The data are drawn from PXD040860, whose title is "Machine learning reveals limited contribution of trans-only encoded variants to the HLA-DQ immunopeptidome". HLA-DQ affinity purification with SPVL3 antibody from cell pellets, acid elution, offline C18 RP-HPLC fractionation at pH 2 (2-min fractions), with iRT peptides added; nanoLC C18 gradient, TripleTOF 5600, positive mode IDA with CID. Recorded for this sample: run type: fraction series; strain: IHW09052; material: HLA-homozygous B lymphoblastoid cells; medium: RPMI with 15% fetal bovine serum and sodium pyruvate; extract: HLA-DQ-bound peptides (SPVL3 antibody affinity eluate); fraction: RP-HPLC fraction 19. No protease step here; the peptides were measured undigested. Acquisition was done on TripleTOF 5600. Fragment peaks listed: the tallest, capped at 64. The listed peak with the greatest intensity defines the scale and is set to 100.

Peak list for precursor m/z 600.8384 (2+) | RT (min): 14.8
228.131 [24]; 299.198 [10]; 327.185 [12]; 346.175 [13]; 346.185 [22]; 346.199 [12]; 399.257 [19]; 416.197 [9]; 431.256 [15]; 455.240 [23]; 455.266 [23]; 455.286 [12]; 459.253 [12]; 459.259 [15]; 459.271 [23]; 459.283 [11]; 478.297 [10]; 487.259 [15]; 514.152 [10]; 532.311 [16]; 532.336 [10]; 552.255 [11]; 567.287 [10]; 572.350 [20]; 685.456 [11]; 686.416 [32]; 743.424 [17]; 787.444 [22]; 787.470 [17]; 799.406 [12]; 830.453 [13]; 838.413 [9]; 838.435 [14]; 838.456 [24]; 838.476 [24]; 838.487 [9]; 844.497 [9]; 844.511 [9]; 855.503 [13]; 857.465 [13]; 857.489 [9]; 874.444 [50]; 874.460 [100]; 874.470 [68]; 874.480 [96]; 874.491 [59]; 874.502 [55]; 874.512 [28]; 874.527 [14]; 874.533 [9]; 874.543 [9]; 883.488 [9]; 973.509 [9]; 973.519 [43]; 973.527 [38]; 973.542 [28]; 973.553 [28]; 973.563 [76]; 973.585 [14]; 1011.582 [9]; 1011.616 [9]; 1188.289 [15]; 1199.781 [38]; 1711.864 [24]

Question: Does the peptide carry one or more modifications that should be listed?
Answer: Modifications to report: none.

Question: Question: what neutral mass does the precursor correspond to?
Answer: From (m/z − 1.00728) × 2 we get 1199.662 Da.

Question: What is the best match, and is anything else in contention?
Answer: AGVVSTNLIRNG (almost certain)

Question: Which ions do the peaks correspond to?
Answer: 228.131 = b3, 346.185 = y3, 459.271 = y4, 572.350 = y5, 787.444 = y7, 838.476 = b9-NH3, 855.503 = b9, 874.470 = y8, 973.542 = y9, 1011.582 = b10

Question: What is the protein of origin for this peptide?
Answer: HLA class II histocompatibility antigen, DP beta 1 chain (HLA-DPB1, P04440), residues 167 to 178.

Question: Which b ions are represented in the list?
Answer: b3, b9 and b10.

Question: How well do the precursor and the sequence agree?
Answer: Taking 600.8384 as the calculated m/z, the error equals 0.0 ppm.

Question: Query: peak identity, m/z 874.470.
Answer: The peak at m/z 874.470 is y8: the last 8 residues (STNLIRNG), charge 1+.